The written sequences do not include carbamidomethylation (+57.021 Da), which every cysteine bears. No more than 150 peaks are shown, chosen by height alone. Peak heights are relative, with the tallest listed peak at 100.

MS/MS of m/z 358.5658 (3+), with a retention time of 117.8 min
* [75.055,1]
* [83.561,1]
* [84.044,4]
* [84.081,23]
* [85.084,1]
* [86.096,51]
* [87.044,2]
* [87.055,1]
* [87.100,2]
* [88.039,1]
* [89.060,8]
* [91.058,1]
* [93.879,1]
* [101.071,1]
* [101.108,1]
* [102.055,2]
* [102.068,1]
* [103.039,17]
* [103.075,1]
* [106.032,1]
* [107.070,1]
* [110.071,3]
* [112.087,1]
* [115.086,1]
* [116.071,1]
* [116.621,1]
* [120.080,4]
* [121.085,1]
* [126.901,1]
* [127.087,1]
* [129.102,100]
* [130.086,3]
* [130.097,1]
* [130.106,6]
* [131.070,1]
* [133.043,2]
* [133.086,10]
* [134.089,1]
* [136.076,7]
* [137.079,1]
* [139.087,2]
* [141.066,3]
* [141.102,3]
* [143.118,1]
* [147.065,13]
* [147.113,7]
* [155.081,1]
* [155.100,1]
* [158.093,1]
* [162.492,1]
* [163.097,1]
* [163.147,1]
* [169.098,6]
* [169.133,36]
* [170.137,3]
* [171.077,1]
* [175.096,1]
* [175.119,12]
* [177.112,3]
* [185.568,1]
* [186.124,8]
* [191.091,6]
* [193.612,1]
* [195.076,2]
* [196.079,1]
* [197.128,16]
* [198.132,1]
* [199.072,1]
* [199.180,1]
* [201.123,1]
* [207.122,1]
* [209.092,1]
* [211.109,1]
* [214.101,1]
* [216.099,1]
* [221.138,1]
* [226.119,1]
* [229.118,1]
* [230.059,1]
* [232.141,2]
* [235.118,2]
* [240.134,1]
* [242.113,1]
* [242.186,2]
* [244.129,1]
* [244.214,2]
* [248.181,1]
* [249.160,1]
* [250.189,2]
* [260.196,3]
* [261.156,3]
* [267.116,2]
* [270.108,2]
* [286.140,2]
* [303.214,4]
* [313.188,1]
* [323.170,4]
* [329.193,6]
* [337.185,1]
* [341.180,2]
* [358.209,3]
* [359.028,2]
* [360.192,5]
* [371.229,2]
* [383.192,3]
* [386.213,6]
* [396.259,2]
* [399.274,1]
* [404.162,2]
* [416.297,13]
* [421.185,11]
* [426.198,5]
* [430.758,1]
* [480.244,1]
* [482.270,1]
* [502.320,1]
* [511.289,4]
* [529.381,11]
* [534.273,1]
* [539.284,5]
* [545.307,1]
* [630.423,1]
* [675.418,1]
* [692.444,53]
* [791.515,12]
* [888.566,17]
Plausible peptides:
#1 GKPVYILKR 99%
Modifications: none
Chemical formula: C51H88N14O11
Mass error: -0.1 ppm
Bond coverage: 7 of 8
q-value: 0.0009
Measured neutral mass: 1072.676 Da
Residues whose order the peaks leave open: G1-K2
Peak assignments: 175.119: y1 | 303.214: y2 | 416.297: y3 | 529.381: y4 | 692.444: y5 | 791.515: y6 | 396.259: y6++ | 888.566: y7 | 186.124: b2 | 545.307: b5 | 158.093: y1-NH3 | 399.274: y3-NH3 | 675.418: y5-NH3 | 169.098: b2-NH3 | 133.086: b3-H2O++ | 360.192: int(PVY) | 84.081: K-NH3 immonium | 86.096: L/I immonium | 101.108: K immonium | 112.087: R-NH3 immonium | 136.076: Y immonium | 85.084: K-NH3 immonium isotope | 87.100: L/I immonium isotope | 137.079: Y immonium isotope

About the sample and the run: Sample details: organism: Helicobacter pylori. Digested with trypsin.